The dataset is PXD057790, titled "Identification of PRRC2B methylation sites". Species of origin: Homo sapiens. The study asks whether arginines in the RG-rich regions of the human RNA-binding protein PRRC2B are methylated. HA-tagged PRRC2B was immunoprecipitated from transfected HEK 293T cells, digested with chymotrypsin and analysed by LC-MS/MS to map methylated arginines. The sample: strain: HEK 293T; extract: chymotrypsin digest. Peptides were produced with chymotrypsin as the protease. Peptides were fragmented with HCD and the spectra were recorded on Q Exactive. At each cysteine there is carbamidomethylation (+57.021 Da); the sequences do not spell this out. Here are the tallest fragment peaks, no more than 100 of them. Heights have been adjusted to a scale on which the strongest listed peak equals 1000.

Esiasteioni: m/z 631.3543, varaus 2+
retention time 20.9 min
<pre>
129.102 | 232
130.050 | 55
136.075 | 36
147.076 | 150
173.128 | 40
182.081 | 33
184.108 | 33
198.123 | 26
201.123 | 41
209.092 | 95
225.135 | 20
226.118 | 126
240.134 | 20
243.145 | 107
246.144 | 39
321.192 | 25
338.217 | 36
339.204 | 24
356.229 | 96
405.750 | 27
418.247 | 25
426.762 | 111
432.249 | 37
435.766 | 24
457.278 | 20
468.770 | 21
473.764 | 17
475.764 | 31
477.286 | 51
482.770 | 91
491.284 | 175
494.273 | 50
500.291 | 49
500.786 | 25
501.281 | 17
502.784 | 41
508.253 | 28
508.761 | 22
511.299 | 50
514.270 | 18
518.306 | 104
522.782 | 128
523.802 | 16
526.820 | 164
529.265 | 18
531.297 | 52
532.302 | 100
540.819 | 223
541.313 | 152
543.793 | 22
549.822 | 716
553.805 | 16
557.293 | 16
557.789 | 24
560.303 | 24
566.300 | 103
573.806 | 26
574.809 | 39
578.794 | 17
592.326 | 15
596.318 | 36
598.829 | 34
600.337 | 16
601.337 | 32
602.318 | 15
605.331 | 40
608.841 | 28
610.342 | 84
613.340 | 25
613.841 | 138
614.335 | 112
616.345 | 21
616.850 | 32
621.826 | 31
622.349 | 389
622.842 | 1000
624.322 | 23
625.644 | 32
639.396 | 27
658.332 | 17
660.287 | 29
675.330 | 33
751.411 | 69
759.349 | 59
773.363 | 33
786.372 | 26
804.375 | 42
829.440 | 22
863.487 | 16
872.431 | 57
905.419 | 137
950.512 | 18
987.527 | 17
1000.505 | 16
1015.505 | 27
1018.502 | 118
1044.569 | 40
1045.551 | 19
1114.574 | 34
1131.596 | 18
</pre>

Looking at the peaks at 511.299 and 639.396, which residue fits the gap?
The observed gap, 128.097, agrees with the residue mass of lysine (K), 128.095.

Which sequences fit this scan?
* LSGPRKGREVY	firm, 99%

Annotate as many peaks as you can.
parent-NH3^2+	622.842
parent-H2O^2+	622.349
b10^2+	540.819
b9^2+	491.284
y9-NH3^2+	522.782
b8^2+	426.762
y4	566.300
b10-NH3^2+	532.302
b9-NH3^2+	482.770
y6	751.411
y9^2+	531.297
b5-NH3	494.273
b5	511.299
b2	201.123
y8^2+	502.784
y9-NH3	1044.569
a2	173.128
y10^2+	574.809
Y immonium	136.075
y1	182.081
b6	639.396
b8-NH3^2+	418.247
b3-H2O	240.134
y10-NH3	1131.596
y8-NH3	987.527

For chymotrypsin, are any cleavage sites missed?
Missed cleavage count: 1; located after L1.

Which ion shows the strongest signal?
m/z 622.842 is identified as parent-NH3^2+, representing the whole peptide after loss of ammonia.